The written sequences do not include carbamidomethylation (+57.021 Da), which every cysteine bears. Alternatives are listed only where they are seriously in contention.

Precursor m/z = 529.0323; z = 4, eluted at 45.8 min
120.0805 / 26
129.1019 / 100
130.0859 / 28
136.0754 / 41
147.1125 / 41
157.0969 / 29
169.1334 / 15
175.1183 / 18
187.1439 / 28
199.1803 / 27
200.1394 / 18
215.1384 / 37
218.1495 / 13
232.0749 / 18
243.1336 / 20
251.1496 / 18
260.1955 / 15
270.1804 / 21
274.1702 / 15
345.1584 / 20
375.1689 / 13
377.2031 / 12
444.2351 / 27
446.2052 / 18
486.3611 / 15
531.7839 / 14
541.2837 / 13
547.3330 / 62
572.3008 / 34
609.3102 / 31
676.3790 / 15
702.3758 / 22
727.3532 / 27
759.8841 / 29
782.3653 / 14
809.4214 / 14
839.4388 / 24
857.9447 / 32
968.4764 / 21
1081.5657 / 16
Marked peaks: imm. F = 120.0805, a1 = 129.1019, y1-NH3 = 130.0859, imm. Y = 136.0754, y1 = 147.1125, b1 = 157.0969, internal LE-CO = 215.1384, internal LE = 243.1336, b2 = 270.1804, y4(2+) = 274.1702, y8(2+) = 541.2837, y4 = 547.3330, y14(3+) = 572.3008, y5 = 676.3790, y11(2+) = 702.3758, y12(2+) = 759.8841, y13(2+) = 809.4214, y6 = 839.4388, y14(2+) = 857.9447, y7 = 968.4764, y8 = 1081.5657
Match: [+43.0058]-LLEPVDHGKIEYEPFRK (confident)
Modified residues: carbamylation on the N-terminus; Chemical formula: C97H149N25O28; Precursor mass error: -0.1 ppm; Explained intensity: 64%; Bonds covered: 12 of 16; From protein: Probable ATP-dependent RNA helicase DDX46 (DDX46, Q7L014); Neutral mass: 2112.100 Da

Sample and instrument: In terms of species, the sample is from Homo sapiens. Proteins were cut into peptides with trypsin. Fragmentation was done with HCD.